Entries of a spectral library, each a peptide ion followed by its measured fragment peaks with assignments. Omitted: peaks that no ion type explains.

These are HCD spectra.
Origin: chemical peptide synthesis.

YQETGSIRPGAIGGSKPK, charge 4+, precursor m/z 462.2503
add_peak(713.411, 8) "y15++"
add_peak(662.888, 33) "y14++"
add_peak(634.378, 8) "y13++"
add_peak(590.861, 13) "y12++"
add_peak(580.788, 76) "b11++"
add_peak(573.335, 100) "y6"
add_peak(572.277, 19) "b11-NH3++"
add_peak(571.783, 14) "b11-H2O++"
add_peak(561.644, 6) "y17+++"
add_peak(555.321, 4) "y6-H2O"
add_peak(545.269, 6) "b10++"
add_peak(534.320, 12) "y11++"
add_peak(518.957, 8) "y16+++"
add_peak(516.313, 16) "y5"
add_peak(475.944, 12) "y15+++"
add_peak(459.293, 7) "y4"
add_peak(458.245, 22) "p-NH3++++ M+1"
add_peak(457.994, 26) "p-NH3++++"
add_peak(457.748, 5) "p-H2O++++"
add_peak(456.268, 4) "y10++"
add_peak(442.261, 4) "y14+++"
add_peak(421.171, 7) "b3"
add_peak(343.713, 13) "y7++"
add_peak(292.129, 42) "b2"
add_peak(287.171, 43) "y6++"
add_peak(278.166, 4) "y6-H2O++"
add_peak(275.102, 12) "b2-NH3"
add_peak(258.661, 8) "y5++"
add_peak(244.165, 10) "y2"
add_peak(231.097, 5) "int(ET)"
add_peak(213.086, 4) "int(ET-H2O)"
add_peak(159.077, 6) "int(TG)"
add_peak(147.113, 8) "y1"
add_peak(136.076, 67) "imm. Y"
add_peak(129.102, 11) "y1-H2O"
Est. probability: 99%

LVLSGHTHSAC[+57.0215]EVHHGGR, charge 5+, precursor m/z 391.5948
add_peak(791.389, 2) "y7"
add_peak(674.301, 13) "y12++"
add_peak(662.348, 2) "y6"
add_peak(623.778, 14) "y11++"
add_peak(614.772, 3) "y11-H2O++"
add_peak(581.269, 22) "y16+++"
add_peak(563.279, 9) "y5"
add_peak(555.249, 11) "y10++"
add_peak(543.574, 100) "y15+++"
add_peak(514.563, 16) "y14+++"
add_peak(511.730, 5) "y9++"
add_peak(495.557, 10) "y13+++"
add_peak(476.214, 9) "y8++"
add_peak(449.871, 3) "y12+++"
add_peak(426.220, 15) "y4"
add_peak(396.197, 1) "y7++"
add_peak(383.167, 3) "int(SGHT)"
add_peak(331.678, 7) "y6++"
add_peak(289.162, 11) "y3"
add_peak(282.143, 10) "y5++"
add_peak(282.119, 3) "int(SGH)"
add_peak(239.114, 3) "int(HT)"
add_peak(213.614, 9) "y4++"
add_peak(213.159, 10) "b2"
add_peak(201.123, 3) "int(LS)"
add_peak(195.088, 2) "int(GH)"
add_peak(185.165, 41) "a2"
add_peak(175.119, 2) "y1"
add_peak(173.128, 5) "int(LS-CO)"
add_peak(110.071, 13) "imm. H"
Est. probability: 99%

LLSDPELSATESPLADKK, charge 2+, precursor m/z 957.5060
add_peak(1687.832, 4) "y16"
add_peak(1639.811, 4) "b16"
add_peak(1600.803, 2) "y15"
add_peak(1485.777, 21) "y14"
add_peak(1388.725, 2) "y13"
add_peak(1259.683, 8) "y12"
add_peak(1244.606, 3) "b12 M+1"
add_peak(1243.599, 2) "b12"
add_peak(1225.597, 2) "b12-H2O"
add_peak(1156.573, 3) "b11"
add_peak(1146.600, 22) "y11"
add_peak(1059.567, 11) "y10"
add_peak(988.530, 13) "y9"
add_peak(948.503, 18) "p-H2O++"
add_peak(926.485, 5) "b9"
add_peak(908.473, 2) "b9-H2O"
add_peak(900.965, 6) "y17++"
add_peak(887.485, 5) "y8"
add_peak(855.447, 5) "b8"
add_peak(844.422, 28) "y16++"
add_peak(837.435, 2) "b8-H2O"
add_peak(835.921, 3) "y16-H2O++ M+1"
add_peak(835.420, 2) "y16-H2O++"
add_peak(801.410, 13) "y15++ M+1"
add_peak(800.904, 11) "y15++"
add_peak(791.905, 2) "y15-H2O++"
add_peak(768.413, 10) "b7"
add_peak(758.442, 10) "y7"
add_peak(750.402, 2) "b7-H2O"
add_peak(743.393, 100) "y14++"
add_peak(740.420, 2) "a7"
add_peak(734.385, 5) "y14-H2O++"
add_peak(671.408, 11) "y6"
add_peak(655.329, 7) "b6"
add_peak(637.321, 2) "b6-H2O"
add_peak(525.302, 1) "int(PLADK)"
add_peak(461.270, 4) "y4"
add_peak(429.234, 17) "b4"
add_peak(429.161, 2) "int(SDPE)"
add_peak(411.223, 4) "b4-H2O"
add_peak(390.235, 5) "y3"
add_peak(340.186, 4) "int(PEL)"
add_peak(316.149, 1) "int(LSD)"
add_peak(314.207, 3) "b3"
add_peak(275.207, 14) "y2"
add_peak(227.175, 14) "b2"
add_peak(227.102, 3) "int(PE)"
add_peak(199.180, 10) "a2"
add_peak(147.112, 3) "y1"
add_peak(129.102, 3) "y1-H2O"
Est. probability: 99%